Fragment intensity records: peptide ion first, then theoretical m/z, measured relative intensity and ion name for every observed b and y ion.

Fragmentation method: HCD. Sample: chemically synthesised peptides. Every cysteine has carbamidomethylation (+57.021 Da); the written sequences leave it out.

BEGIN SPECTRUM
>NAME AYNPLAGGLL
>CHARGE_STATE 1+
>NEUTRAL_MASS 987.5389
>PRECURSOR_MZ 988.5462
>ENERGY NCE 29
#M/Z int Ion
235.108 562 b2
349.151 2690 b3
430.266 645 y5
446.203 2227 b4
559.287 1766 b5
630.325 3862 b6
640.403 10000 y7
687.346 1608 b7
744.367 3435 b8
754.446 1093 y8
857.452 3208 b9
END SPECTRUM

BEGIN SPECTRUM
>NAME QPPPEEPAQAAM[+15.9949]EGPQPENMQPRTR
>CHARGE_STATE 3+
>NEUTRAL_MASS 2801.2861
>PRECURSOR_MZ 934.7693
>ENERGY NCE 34
#M/Z int Ion
175.119 1659 y1
226.119 10000 b2
529.320 708 y4
678.309 466 b6
705.849 986 y12^2
879.406 1476 y15^2
914.925 1667 y16^2
978.954 584 y17^2
1014.473 547 y18^2
1031.505 9766 y8
1062.999 4980 y19^2
1127.521 2207 y20^2
1192.042 1342 y21^2
1240.568 2563 y22^2
1289.095 3052 y23^2
END SPECTRUM

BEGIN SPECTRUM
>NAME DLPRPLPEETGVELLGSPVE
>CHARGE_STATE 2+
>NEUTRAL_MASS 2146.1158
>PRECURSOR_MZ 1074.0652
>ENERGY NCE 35
#M/Z int Ion
148.060 765 y1
229.118 1165 b2
247.129 1537 y2
326.171 1312 b3
344.182 10000 y3
431.214 1254 y4
482.272 1156 b4
601.319 359 y6
603.312 1497 b11^2
652.846 1129 b12^2
692.409 1410 b6
717.367 1711 b13^2
773.909 362 b14^2
918.504 690 b8
1047.547 976 b9
1148.595 562 b10
1205.616 1218 b11
1304.684 400 b12
1433.727 1245 b13
END SPECTRUM

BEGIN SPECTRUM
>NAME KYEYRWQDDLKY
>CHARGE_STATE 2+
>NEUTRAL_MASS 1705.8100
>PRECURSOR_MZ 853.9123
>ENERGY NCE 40
#M/Z int Ion
182.081 1822 y1
292.166 1446 b2
310.176 5975 y2
421.208 1150 b3
584.271 1032 b4
642.786 1421 b9^2
740.373 2833 b5
926.452 920 b6
1169.537 3640 b8
1284.564 10000 b9
1397.648 1062 b10
END SPECTRUM

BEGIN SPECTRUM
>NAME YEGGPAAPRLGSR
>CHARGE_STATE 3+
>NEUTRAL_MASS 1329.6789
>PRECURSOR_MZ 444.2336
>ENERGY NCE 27
#M/Z int Ion
175.119 80 y1
262.151 13 y2
293.113 808 b2
343.209 149 y6^2
350.135 71 b3
378.727 116 y7^2
407.156 15 b4
414.246 80 y8^2
432.257 24 y4
462.772 684 y9^2
491.283 527 y10^2
519.794 10000 y11^2
584.315 3215 y12^2
685.410 38 y6
END SPECTRUM